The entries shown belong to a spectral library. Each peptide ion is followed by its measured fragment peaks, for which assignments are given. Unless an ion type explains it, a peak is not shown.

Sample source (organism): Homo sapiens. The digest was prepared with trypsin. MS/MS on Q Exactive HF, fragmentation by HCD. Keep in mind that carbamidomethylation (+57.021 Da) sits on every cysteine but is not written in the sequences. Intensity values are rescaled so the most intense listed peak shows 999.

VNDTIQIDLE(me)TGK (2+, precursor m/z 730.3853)
> 129.102 281 (y1-H2O+)
> 147.113 182 (y1+)
> 186.124 210 (a2+)
> 197.092 253 (b2-NH3+)
> 202.082 129 (internal ND-CO)
> 204.134 351 (y2+)
> 214.118 640 (b2+)
> 214.154 114 (internal IQ-CO)
> 217.082 266 (internal DT)
> 230.077 330 (internal ND)
> 242.150 232 (internal IQ)
> 305.182 636 (y3+)
> 313.114 351 (internal NDT-H2O)
> 329.145 427 (b3+)
> 331.124 306 (internal NDT)
> 357.177 163 (internal QID)
> 412.183 568 (b4-H2O+)
> 413.166 190 (b4-NH3+)
> 430.193 489 (b4+)
> 430.228 203 (y4-H2O+)
> 448.240 416 (y4+)
> 470.260 192 (internal IQID)
> 543.276 128 (b5+)
> 561.323 413 (y5+)
> 676.349 721 (y6+)
> 789.433 764 (y7+)
> 899.478 246 (y8-H2O+)
> 900.469 774 (y8-NH3+)
> 917.494 999 (y8+)
> 1030.575 619 (y9+)
> 1131.623 244 (y10+)
> 1246.653 330 (y11+)
> 1360.692 110 (y12+)
Confidence: high